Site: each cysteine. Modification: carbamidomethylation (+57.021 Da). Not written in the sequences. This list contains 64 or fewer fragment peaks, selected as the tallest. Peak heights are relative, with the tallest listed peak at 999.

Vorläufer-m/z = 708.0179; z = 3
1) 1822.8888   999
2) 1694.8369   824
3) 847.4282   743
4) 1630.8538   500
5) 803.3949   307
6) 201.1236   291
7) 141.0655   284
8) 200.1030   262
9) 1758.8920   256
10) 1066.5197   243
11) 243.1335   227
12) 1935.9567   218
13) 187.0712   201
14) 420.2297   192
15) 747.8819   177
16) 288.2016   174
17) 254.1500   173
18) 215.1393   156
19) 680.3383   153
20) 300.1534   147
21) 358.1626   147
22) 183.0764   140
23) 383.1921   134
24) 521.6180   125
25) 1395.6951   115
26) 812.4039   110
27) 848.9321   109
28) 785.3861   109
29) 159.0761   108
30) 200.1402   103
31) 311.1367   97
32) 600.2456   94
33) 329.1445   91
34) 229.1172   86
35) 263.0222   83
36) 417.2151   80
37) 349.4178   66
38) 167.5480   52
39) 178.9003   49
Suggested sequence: ADLEAQVESLKEELM[Oxidation]CLK
Posterior probability: 90%
Mods: oxidation on M15; Chemical formula: C89H152N22O33S2; Error: -0.7 ppm; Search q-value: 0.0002
Matched peaks: {"a2": 159.0761, "b2": 187.0712, "internal AQ": 200.1030, "internal SL": 201.1236, "internal LE-CO": 215.1393, "internal DL": 229.1172, "internal LE": 243.1335, "b3": 300.1534, "internal EAQ-H2O": 311.1367, "internal EAQ": 329.1445, "internal DLE": 358.1626, "y3": 420.2297, "y5": 680.3383, "y12^2": 747.8819, "y13-NH3^2": 803.3949, "y14^2": 847.4282, "y8": 1066.5197, "y11": 1395.6951, "y15-CH4SO": 1758.8920, "y15": 1822.8888, "y16": 1935.9567}

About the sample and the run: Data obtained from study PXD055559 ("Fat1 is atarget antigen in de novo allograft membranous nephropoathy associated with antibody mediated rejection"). The sample was sourced from Homo sapiens. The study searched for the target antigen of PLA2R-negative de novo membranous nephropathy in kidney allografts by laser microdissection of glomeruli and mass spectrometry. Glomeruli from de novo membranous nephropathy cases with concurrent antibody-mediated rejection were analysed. Conditions of this sample: material: kidney allograft glomeruli (laser-microdissected, FFPE). The protease here was trypsin. The measurements were made on Q Exactive.